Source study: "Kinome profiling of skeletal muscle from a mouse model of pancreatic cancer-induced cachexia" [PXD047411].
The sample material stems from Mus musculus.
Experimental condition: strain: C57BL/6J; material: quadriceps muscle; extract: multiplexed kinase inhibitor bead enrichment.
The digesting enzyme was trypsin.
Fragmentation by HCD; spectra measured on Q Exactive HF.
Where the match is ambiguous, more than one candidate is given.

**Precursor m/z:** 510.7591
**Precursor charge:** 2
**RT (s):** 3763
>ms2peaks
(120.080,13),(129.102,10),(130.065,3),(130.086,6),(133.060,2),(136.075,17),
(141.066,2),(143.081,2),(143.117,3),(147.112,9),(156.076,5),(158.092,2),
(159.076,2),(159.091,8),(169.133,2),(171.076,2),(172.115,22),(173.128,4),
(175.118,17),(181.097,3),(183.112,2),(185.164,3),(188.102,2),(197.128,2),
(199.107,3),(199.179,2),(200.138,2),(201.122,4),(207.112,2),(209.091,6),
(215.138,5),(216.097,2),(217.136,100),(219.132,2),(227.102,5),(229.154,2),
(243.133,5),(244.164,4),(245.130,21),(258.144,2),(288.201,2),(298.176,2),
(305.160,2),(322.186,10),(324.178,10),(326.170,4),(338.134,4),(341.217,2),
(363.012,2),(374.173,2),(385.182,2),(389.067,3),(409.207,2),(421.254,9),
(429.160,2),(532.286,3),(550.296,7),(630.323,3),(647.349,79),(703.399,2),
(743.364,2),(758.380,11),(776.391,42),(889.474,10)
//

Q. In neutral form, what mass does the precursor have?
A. The value is 1019.504 Da, the product of (m/z − 1.00728) and 2.

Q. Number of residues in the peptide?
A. 8 residues long.

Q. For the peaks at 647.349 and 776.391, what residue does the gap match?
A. Taking the difference yields 129.042, in agreement with glutamate (E), residue mass 129.043.

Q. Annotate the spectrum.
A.
175.118  y1 +R
322.186  y2 +F
421.254  y3 +V
550.296  y4 +E
647.349  y5 +P
324.178  y5(2+)
776.391  y6 +E
889.474  y7 +I
245.130  b2 +MI
374.173  b3 +E
158.092  y1-NH3
305.160  y2-NH3
532.286  y4-H2O
630.323  y5-NH3
758.380  y6-H2O
217.136  a2
199.107  int EP-CO
209.091  int EP-H2O
215.138  int IE-CO
227.102  int EP
243.133  int IE
326.170  int PEV
120.080  imm(F)

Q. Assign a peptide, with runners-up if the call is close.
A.
1. MIEPEVFR (99%)